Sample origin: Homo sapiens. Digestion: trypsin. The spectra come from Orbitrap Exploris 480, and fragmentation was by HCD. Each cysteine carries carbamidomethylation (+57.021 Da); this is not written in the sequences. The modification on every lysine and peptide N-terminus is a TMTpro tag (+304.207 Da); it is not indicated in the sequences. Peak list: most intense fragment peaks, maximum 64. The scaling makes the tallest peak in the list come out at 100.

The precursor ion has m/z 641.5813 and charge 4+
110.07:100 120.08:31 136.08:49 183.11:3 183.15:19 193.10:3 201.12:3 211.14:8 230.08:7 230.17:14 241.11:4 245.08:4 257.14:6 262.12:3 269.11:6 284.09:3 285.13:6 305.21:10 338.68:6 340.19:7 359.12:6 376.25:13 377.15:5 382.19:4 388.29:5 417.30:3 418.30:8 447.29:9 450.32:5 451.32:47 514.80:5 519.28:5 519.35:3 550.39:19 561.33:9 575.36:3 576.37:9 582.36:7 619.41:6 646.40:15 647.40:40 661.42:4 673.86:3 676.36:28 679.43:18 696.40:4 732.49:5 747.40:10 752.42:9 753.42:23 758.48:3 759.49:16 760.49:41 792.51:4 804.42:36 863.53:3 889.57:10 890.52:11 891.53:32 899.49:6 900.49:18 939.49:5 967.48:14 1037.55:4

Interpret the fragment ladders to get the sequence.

Neutral mass 2562.296 Da (precursor m/z 641.5813, 4+).

The y series is read from the C-terminus and starts from water plus a proton (19.018):
y1 451.32: +432.30 = K(+304.21)
y2 550.39: +99.07 = V
y3 679.43: +129.04 = E
y4 792.51: +113.08 = L/I
y5 889.57: +97.06 = P
Mass difference, last y ion to MH+: 1673.73 = an unresolved gap

b series read N-terminus first; origin at a proton (1.007):
b1 376.25: +375.24 = A with the terminal +304.21
b2 447.29: +71.04 = A
b3 561.33: +114.04 = N
b4 676.36: +115.03 = D
b5 747.40: +71.04 = A
b6 804.42: +57.02 = G
b7 967.48: +163.06 = Y

Joining the ladders at b 967.48 and y 889.57: 707.26 = an unresolved gap

The steps fix AANDAGY{707.26}PLEVK, where a mass stands for residues that they leave open. Leu and Ile weigh the same, so both are written L.

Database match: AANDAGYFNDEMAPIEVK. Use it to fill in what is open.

Gap 707.26 -> FNDEMA (707.258)
Whole peptide: calculated 2562.292 Da, measured 2562.296.

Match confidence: 99%
Labelled peaks: 451.32 [y(1)]; 550.39 [y(2)]; 679.43 [y(3)]; 792.51 [y(4)]; 889.57 [y(5)]; 376.25 [b(1)]; 447.29 [b(2)]; 561.33 [b(3)]; 676.36 [b(4)]; 747.40 [b(5)]; 804.42 [b(6)]; 967.48 [b(7)]; 661.42 [y(3)-H2O]; 939.49 [a(7)]; 340.19 [PIE internal]; 359.12 [NDE internal]; 377.15 [FND internal]; 120.08 [Imm-F]; 136.08 [Imm-Y]; 305.21 [whole tag]